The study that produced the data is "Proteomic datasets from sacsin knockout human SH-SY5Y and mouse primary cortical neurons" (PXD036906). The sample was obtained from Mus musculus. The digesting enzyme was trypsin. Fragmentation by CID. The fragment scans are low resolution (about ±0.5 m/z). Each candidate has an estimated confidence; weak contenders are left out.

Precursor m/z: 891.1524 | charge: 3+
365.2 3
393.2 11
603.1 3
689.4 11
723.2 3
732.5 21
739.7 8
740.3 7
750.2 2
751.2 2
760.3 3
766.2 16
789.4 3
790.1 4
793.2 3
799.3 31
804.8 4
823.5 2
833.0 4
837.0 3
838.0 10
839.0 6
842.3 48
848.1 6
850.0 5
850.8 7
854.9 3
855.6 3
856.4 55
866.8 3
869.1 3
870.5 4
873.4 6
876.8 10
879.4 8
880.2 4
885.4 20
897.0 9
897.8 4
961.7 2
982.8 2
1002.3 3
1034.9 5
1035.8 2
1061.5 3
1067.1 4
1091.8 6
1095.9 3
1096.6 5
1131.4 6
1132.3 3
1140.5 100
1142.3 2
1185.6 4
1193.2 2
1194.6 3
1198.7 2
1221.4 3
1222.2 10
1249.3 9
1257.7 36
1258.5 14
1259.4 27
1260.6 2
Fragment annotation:
y8^2	689.4
y12^2	897.0
y13^2	961.7
y15^2	1091.8
y16^2	1140.5
b1	393.2
b5	879.4
b11^2	854.9
b14^3	766.2
b15^3	799.3
b16^3	842.3
a1	365.2
b4-18 or b13^3	732.5
parent-18^3	885.4
b5 isotope	880.2
Potential peptides:
1. (+229.16)-YPLFEGQETGK(+229.16)K(+229.16)ETVEE (99%)
PTMs: a TMT 6/10/11-plex tag on the N-terminus, a TMT 6/10/11-plex tag on K11 and a TMT 6/10/11-plex tag on K12 | Elemental formula: C112[13C]12H194N23[15N]3O38 | Theoretical neutral mass: 2670.4361 Da | Precursor error: -0.3 ppm | Bonds covered: 9 of 16 | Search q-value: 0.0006 | Taxon: Mus musculus | Neutral mass: 2670.435 Da